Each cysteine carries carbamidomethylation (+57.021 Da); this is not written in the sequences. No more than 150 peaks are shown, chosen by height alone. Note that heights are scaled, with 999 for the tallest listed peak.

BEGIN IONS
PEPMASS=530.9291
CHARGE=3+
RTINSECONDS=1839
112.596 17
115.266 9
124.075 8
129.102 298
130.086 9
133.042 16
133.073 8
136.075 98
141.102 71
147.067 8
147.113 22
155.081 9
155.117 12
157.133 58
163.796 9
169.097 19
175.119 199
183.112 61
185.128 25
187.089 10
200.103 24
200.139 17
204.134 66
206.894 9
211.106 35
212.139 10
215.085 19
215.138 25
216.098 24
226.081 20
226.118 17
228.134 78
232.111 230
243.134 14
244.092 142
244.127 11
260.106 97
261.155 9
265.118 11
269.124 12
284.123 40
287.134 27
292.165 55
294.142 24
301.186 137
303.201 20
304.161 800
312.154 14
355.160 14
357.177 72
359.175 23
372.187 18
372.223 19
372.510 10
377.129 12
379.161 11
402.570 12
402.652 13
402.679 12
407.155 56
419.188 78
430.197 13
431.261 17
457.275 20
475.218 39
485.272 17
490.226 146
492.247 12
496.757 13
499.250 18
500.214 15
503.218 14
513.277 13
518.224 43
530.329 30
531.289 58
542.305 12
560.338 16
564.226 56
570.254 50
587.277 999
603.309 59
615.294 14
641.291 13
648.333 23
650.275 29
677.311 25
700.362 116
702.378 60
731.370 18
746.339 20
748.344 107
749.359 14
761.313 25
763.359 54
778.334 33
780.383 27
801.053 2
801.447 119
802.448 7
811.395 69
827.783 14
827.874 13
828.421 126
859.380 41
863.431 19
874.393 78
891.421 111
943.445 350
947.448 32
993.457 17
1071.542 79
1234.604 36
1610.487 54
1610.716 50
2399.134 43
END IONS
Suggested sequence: INEYKDQLPADER [very high]
Mods: none; Calculated mass: 1589.7686 Da; Error: -1.9 ppm; Matched intensity: 61%; Bond coverage: 11 of 12; Protein: Putative heat shock protein 70 (Hsp70) (A0A3Q0KK62); Location: 573-585; Precursor neutral mass: 1589.765 Da
Marked peaks:
  175.12 y1
  304.16 y2
  419.19 y3
  490.23 y4
  587.28 y5
  294.14 y5^2
  700.36 y6
  828.42 y7
  943.45 y8
  1071.54 y9
  1234.60 y10
  228.13 b2
  357.18 b3
  648.33 b5
  763.36 b6
  891.42 b7
  287.13 y2-NH3
  570.25 y5-NH3
  811.40 y7-NH3
  211.11 b2-NH3
  503.22 b4-NH3
  746.34 b6-NH3
  874.39 b7-NH3
  200.14 a2
  141.10 int. PA-CO
  169.10 int. PA
  216.10 int. NE-CO
  226.08 int. NE-H2O
  244.09 int. NE
  244.13 int. KD
  284.12 int. PAD
  292.17 int. YK
  372.19 int. KDQ
  407.16 int. NEY
  485.27 int. KDQL
  136.08 Y immonium

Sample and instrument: The material is from Schistosoma mansoni. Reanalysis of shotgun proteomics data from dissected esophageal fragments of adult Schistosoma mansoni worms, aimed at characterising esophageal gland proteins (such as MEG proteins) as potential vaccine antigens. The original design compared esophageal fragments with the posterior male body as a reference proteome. Sample details: material: esophageal fragment of adult worm; time: adult, 45 days after mouse infection. Proteolytic enzyme: trypsin. Spectrometer: Q Exactive HF.